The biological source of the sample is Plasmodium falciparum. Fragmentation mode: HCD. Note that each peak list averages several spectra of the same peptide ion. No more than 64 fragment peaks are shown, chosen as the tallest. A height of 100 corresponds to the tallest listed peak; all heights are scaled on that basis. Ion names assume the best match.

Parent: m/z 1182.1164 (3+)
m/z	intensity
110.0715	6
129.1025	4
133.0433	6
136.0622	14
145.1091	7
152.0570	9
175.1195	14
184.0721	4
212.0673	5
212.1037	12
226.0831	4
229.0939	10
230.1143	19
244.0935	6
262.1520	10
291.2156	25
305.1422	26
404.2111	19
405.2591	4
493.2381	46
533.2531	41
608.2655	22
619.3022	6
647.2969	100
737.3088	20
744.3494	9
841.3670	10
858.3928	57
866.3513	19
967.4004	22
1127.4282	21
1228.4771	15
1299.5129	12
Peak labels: 133.04 imm(C(cam)); 145.11 intact tag; 175.12 y1; 212.10 int NP; 226.08 int EN-H2O; 229.09 int NN; 244.09 int EN; 262.15 y2; 305.14 b1; 404.21 b2; 493.24 y5; 533.25 b3; 608.27 y6; 619.30 a4; 647.30 b4; 737.31 y7; 744.35 b5; 841.37 b6-NH3; 858.39 b6; 866.35 y8; 967.40 y9; 1127.43 y10; 1228.48 y11; 1299.51 y12
Best candidate: [iTRAQ4plex]-C[Carbamidomethyl]VENPNPTC[Pyro-carbamidomethyl]NENNGGC[Carbamidomethyl]DADATC[Carbamidomethyl]TEEDSGSSR (prob. 99%)
PTMs: an iTRAQ 4-plex tag on the N-terminus, carbamidomethylation on C1, cyclised carbamidomethylation on C9, carbamidomethylation on C16 and carbamidomethylation on C22 | Calculated mass: 3543.3273 Da | Matched intensity: 85% | Bond coverage: 16 of 30 | Protein: Merozoite surface protein 1 (MSP1, Q8I0U8) | Organism: Plasmodium falciparum